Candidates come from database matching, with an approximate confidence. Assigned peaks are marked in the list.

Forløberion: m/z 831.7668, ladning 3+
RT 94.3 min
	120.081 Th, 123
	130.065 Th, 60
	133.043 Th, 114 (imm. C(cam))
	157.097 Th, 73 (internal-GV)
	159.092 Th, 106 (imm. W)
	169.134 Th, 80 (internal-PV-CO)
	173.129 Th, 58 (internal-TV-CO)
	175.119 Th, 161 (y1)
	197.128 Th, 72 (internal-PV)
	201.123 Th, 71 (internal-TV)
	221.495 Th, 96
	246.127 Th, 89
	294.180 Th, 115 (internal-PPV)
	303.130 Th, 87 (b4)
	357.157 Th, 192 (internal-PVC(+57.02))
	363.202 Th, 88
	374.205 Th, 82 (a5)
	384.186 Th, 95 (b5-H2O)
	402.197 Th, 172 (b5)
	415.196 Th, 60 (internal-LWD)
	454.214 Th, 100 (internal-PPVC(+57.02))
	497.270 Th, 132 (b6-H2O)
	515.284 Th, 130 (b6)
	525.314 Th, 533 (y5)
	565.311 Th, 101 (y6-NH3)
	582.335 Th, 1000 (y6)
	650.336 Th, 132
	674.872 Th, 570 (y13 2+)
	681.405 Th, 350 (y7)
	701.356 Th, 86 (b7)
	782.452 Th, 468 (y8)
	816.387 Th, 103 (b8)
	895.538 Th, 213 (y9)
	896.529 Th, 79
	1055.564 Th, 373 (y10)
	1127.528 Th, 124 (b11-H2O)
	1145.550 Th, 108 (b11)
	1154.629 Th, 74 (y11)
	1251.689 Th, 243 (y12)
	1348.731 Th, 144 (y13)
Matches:
1. TSGGVLWDLESPPVC(+57.02)LTVGPGPVR (high, 99%)
PTMs: carbamidomethylation on C15
From protein: Rho guanine nucleotide exchange factor 10-like protein (ARHGEF10L, Q9HCE6)
Residues: 952-975
Observed mass: 2492.279 Da

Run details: The sample is from Homo sapiens. Conditions of this sample: material: liver tissue; method: LC-MS/MS, Q Exactive HF. Digestion enzyme: trypsin. Method used for fragmentation: HCD.